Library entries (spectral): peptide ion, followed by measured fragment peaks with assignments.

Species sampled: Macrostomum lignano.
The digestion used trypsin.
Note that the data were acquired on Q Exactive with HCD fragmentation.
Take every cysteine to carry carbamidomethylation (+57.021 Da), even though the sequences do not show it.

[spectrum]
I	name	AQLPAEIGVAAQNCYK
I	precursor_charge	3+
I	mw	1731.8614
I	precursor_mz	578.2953
#mass/charge	Int.	annotation
101.0716	49	Imm-Q
110.0720	134
120.0811	219
129.1024	284	y1-H2O
130.0866	64	y1-NH3
133.0434	45	Imm-C(cam)
136.0759	399	Imm-Y
141.1027	115
143.1183	63
147.1129	162	y1
157.1340	50
159.1129	65
169.0973	142
171.1130	105
175.1190	59
178.0534	54
182.0812	156
183.0766	255	b2-NH3
185.1650	114
187.1079	185
200.1031	549	b2
201.1235	47
203.0850	64
207.1131	245
209.4183	117
209.4286	999
213.1600	114
217.1377	42
226.1186	40
228.1347	42	int(GVA)
235.1078	56
249.1600	58
275.0810	45
279.1344	55
281.1506	37
286.1762	141
298.1397	413	int(PAE)
310.1757	40	y2
313.1876	58	b3
334.1263	190
341.1466	41
370.2084	41	int(VAAQ)
376.1714	55
383.2288	61
411.2244	180	int(LPAE)
468.2451	57	int(PAEIG)
470.2067	62	y3
487.2531	145
533.2364	57
558.2896	55
584.2510	195	y4
610.3201	148	b6
657.3573	65
695.2805	65	y5-NH3
712.3099	128	y5
756.4259	48
775.3761	425
780.4233	115	b8
783.3483	261	y6
808.3358	36
854.3864	320	y7
874.4442	153
1010.4715	132	y9
1466.8685	37
Match probability: 0.99

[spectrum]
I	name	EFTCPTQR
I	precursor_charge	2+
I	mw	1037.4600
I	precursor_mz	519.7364
#mass/charge	Int.	annotation
101.0713	62	Imm-Q
102.0553	98	a1
103.0216	24
110.0715	74
115.0214	35
116.0166	25
119.0816	202
120.0808	244	Imm-F
129.1022	200
130.0862	23
133.0430	318	Imm-C(cam)
136.0756	87
141.1021	70
143.1178	25
144.0476	26
145.0970	24
147.1127	25
149.0447	27
153.0657	48
158.0923	29	y1-NH3
160.0425	70
167.0553	95
175.1188	230	y1
176.0197	28
178.0531	460
180.0489	70
186.0913	56
199.1075	50	int(PT)
204.1018	34
210.0251	144
227.0481	37
227.1024	35
231.1125	275
234.0903	46	int(TC-CO)
239.0945	23
240.1339	23
249.1230	452	a2
251.1412	47	y4 2+
259.1073	130	b2-H2O
262.0851	91	int(TC)
277.1178	87	b2
286.1505	36	y2-NH3
299.0612	249
303.1770	55	y2
314.1495	32
322.1521	35	y5-H2O 2+
331.1573	49	y5 2+
342.1443	58
344.9760	49
359.0283	32
359.1708	190
360.1548	94	b3-H2O
404.2248	65	y3
411.1659	39
415.0363	31
457.2513	25
474.1802	33
483.2671	68	y4-H2O
484.2501	91	y4-NH3
501.2774	999	y4
602.2712	24
644.2810	31	y5-NH3
661.3077	273	y5
762.3552	358	y6
Match probability: 0.99

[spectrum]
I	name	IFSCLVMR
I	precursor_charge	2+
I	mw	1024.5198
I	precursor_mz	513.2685
#mass/charge	Int.	annotation
110.0717	56
113.9472	44
120.0811	890	Imm-F
133.0431	60	Imm-C(cam)
173.0927	201
175.1192	192	y1
199.1808	47
207.1135	78
208.8151	999
208.8278	643
227.1760	51
233.1648	430	a2
261.1598	52	b2
361.1548	47	int(SCL)
405.2283	52	y3
416.4425	45
518.3124	74	y4
518.6262	46
571.3511	48
678.3416	160	y5
765.3754	795	y6
912.4413	320	y7
1049.6357	51
Match probability: 0.99

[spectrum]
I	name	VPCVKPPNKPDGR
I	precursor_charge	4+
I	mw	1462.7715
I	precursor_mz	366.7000
#mass/charge	Int.	annotation
102.0553	213
112.0871	47	Imm-R-NH3
114.1028	54
115.0868	101
120.0809	999
129.1023	511
130.0864	41
133.0430	50	Imm-C(cam)
136.0757	42
143.1178	62
147.1126	46
155.0814	130
157.1083	34	y1-H2O
158.0923	52	y1-NH3
167.0814	32
173.0920	483
175.1189	247	y1
178.0531	36
183.1128	38
186.0912	58
187.1076	30
201.0869	202
201.1232	49
212.1027	43
222.6135	67	y4 2+
230.0956	116
232.1112	176
232.1402	438	y2
249.1231	446
254.1495	32
258.0905	196
258.1081	53
258.1558	53
260.1059	61
261.1553	31
266.1495	34
277.1179	222
291.6566	57
340.1985	35	int(PNK)
347.1669	51	y3
357.1589	71	b3
357.2241	107
361.2188	174
392.2083	121	y7 2+
412.3026	66
437.2504	103	int(KPPN)
440.7349	318	y8 2+
444.2198	262	y4
455.5743	50	y12 3+
456.2924	427
474.3025	34
504.7828	49	y9 2+
531.3245	584
541.3450	35
572.3151	42	y5
585.3348	185
619.3038	30
634.3314	57	y11 2+
642.3555	29
649.3300	37	int(PPNKPD)
660.3665	54
686.3553	33	y6
783.4102	69	y7
880.4622	126	y8
Match probability: 0.99